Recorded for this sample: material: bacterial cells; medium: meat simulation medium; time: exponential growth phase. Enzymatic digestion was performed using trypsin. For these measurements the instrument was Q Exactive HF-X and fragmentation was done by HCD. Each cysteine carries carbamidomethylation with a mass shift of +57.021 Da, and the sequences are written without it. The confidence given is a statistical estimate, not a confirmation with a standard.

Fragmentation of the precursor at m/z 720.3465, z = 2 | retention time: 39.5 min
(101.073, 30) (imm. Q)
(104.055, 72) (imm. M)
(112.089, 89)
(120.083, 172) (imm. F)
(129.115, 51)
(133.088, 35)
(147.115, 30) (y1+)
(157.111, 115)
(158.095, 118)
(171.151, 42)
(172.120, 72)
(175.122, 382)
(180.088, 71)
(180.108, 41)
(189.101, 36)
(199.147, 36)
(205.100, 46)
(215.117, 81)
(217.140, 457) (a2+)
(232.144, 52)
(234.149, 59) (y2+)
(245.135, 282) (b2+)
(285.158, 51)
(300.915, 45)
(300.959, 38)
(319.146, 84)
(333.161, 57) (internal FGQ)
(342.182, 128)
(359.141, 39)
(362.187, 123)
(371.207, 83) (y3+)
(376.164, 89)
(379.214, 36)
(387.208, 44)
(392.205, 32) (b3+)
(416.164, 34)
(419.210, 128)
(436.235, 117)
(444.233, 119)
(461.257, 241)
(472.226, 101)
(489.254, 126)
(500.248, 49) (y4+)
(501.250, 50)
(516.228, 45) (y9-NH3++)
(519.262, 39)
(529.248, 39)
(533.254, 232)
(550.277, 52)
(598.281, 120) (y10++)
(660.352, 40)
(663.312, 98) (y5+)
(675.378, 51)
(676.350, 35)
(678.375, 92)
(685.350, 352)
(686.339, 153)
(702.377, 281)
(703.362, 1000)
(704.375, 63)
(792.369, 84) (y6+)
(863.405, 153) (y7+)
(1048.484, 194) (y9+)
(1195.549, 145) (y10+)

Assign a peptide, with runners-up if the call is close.
MLFGQAEYEHSK (very high)

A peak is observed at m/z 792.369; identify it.
m/z 792.369 = y6+; the last 6 residues (EYEHSK), charge 1+.